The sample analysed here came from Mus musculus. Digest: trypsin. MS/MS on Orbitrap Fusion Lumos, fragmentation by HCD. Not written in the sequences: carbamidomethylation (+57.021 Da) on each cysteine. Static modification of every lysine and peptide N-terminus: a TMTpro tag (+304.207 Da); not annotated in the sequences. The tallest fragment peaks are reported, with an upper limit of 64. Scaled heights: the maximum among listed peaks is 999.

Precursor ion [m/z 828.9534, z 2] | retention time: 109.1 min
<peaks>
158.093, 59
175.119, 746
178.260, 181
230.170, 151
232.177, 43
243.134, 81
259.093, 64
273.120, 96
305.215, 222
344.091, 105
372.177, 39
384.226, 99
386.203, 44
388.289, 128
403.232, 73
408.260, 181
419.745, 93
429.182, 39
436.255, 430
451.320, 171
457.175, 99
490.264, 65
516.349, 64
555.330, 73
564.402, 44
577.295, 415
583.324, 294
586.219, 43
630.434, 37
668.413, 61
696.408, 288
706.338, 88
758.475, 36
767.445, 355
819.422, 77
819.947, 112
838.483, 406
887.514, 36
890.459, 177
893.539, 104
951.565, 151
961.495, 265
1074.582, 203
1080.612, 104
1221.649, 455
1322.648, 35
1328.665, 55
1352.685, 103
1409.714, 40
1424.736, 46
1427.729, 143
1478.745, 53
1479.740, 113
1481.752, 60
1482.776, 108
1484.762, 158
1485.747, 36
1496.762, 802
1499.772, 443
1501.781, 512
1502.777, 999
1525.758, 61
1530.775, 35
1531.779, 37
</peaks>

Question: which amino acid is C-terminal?
Residue: arginine (R).

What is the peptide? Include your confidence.
MFLAALESSLDR 99%

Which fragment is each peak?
{"y1-17": 158.093, "y1": 175.119, "internal LE": 243.134, "y2-17": 273.120, "whole tag": 305.215, "y3-17": 386.203, "y3": 403.232, "a1": 408.260, "b1": 436.255, "y4": 490.264, "a2": 555.330, "y5": 577.295, "b2": 583.324, "a3": 668.413, "b3": 696.408, "y6": 706.338, "b4": 767.445, "y7": 819.422, "prec-18^2+": 819.947, "b5": 838.483, "y8": 890.459, "b6": 951.565, "y9": 961.495, "y10": 1074.582, "b7": 1080.612, "y11": 1221.649, "b11": 1482.776}

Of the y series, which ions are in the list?
y1, y3, y4, y5, y6, y7, y8, y9, y10 and y11.

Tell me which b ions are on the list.
b1, b2, b3, b4, b5, b6, b7 and b11.

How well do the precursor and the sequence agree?
The deviation from the calculated m/z of 828.9511 is +2.7 ppm.